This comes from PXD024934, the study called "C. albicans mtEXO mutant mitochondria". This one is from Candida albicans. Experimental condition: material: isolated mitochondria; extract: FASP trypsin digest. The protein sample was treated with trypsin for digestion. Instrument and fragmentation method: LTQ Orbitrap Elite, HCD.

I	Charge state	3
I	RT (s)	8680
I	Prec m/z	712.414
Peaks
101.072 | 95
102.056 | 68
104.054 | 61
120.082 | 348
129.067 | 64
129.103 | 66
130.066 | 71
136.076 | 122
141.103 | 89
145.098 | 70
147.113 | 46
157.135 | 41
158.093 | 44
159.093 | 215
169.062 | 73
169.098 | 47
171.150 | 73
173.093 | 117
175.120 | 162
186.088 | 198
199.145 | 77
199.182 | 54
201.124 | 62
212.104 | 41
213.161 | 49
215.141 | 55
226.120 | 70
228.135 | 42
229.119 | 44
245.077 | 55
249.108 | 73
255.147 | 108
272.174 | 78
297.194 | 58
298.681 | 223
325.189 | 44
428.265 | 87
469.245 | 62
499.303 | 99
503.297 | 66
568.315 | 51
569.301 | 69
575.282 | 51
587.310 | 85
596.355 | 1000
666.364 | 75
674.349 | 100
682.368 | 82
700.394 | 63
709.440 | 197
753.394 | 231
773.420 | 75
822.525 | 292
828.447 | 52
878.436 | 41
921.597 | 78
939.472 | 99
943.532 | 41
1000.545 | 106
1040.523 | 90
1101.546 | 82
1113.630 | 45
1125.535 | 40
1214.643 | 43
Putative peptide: TAITEALQGTDLVIIPAGVPR
How sure: 99%
Modified residues: none; Formula: C95H163N25O30; Monoisotopic mass: 2134.1998 Da; Bonds covered: 13 of 20; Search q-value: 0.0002; Protein match: Malate dehydrogenase (MDH1-3, Q5A5S6); Position in protein: 66-86; Precursor neutral mass: 2134.220 Da
Fragment matches: 175.120 [y1+]; 272.174 [y2+]; 428.265 [y4+]; 499.303 [y5+]; 596.355 [y6+]; 298.681 [y6++]; 709.440 [y7+]; 822.525 [y8+]; 921.597 [y9+]; 173.093 [b2+]; 587.310 [b6+]; 700.394 [b7+]; 828.447 [b8+]; 1101.546 [b11+]; 1214.643 [b12+]; 158.093 [y1-NH3+]; 255.147 [y2-NH3+]; 569.301 [b6-H2O+]; 145.098 [a2+]; 129.067 [int AG]; 141.103 [int PA-CO]; 169.098 [int PA]; 186.088 [int QG]; 201.124 [int DL-CO]; 213.161 [int LV]; 215.141 [int IT]; 226.120 [int PAG]; 228.135 [int AGV]; 229.119 [int DL]; 325.189 [int PAGV]; 101.072 [immonium Q]; 102.056 [immonium E]